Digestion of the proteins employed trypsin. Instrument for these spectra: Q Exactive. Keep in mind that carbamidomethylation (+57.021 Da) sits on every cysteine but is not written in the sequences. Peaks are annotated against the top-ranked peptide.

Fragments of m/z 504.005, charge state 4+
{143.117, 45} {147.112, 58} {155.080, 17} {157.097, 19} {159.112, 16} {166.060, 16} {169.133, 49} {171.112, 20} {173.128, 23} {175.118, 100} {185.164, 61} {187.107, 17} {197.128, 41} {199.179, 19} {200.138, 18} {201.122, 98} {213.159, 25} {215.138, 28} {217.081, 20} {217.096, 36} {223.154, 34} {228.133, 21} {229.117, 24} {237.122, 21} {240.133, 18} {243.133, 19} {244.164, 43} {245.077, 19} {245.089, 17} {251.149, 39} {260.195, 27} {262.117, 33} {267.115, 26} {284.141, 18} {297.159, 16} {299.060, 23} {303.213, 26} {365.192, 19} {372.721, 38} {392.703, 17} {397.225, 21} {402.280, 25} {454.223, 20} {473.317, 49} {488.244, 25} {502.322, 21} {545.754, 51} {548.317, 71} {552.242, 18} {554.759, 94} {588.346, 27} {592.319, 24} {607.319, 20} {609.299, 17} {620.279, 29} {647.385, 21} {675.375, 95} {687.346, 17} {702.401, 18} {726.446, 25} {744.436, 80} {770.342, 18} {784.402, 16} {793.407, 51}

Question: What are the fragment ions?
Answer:
- y1, 175.12
- y2, 303.21
- y3, 402.28
- y4, 473.32
- y5, 588.35
- y6, 675.38
- b2, 251.15
- b3, 365.19
- b5, 607.32
- b7²⁺, 454.22
- b9²⁺, 554.76
- b10²⁺, 620.28
- b9-H2O²⁺, 545.75
- a2, 223.15

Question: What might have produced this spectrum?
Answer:
- HLNLEYHSNMVSDAVKR - very high

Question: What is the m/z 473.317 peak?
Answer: The ion y4 accounts for m/z 473.317: the last 4 residues (AVKR), charge 1+.

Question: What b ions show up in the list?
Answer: b2, b3, b5, b7, b9 and b10.